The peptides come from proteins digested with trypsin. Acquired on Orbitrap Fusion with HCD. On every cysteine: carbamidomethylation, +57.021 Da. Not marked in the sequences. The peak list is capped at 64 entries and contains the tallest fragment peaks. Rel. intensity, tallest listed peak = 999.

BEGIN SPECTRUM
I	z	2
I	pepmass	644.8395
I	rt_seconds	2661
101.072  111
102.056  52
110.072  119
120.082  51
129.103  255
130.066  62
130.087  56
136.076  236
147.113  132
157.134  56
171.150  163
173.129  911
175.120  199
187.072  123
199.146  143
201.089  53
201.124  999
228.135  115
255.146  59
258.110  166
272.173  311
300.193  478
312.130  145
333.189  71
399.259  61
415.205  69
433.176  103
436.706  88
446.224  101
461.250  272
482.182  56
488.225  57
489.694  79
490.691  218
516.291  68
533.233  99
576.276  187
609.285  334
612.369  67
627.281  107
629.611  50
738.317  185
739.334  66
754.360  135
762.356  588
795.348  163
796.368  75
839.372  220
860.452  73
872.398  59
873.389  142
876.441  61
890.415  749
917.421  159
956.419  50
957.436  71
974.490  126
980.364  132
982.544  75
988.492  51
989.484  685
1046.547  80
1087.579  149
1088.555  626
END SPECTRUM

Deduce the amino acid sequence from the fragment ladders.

Converting the precursor at m/z 644.8395 (2+) to neutral mass gives 1287.664 Da.

y-ion series, C-terminus onward, starting at 19.018 (water plus a proton):
y1 175.120: +156.102 = R
y3 333.189: +158.069 = possibly A + S, or G + T
y4 461.250: +128.061 = Q
y5 576.276: +115.026 = D
y6 762.356: +186.080 = W
y7 890.415: +128.059 = Q
y8 989.484: +99.069 = V
y9 1088.555: +99.071 = V
Whole peptide (MH+) minus the last y ion: 200.12 = possibly L/I + S, or T + V

The b series is read from the N-terminus and starts from a proton (1.007):
b2 201.124: +200.117 = possibly L/I + S, or T + V
b3 300.193: +99.069 = V
b4 399.259: +99.066 = V

That gives {200.117}VVQWDQ{158.069}R; these steps do not settle the rest.

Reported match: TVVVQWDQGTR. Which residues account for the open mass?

Gap 200.117 -> TV (200.116)
Gap 158.069 -> GT (158.069)
Calculated mass 1287.657 Da; observed 1287.664 Da.

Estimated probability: 99%
Marked peaks:
mz,ion
101.072,Imm-Q
171.150,int VV-CO
173.129,a2
175.120,y1
199.146,int VV
201.124,b2
228.135,int VQ
300.193,b3
333.189,y3
399.259,b4
436.706,y7-H2O++
461.250,y4
576.276,y5
762.356,y6
872.398,y7-H2O
873.389,y7-NH3
890.415,y7
989.484,y8
1088.555,y9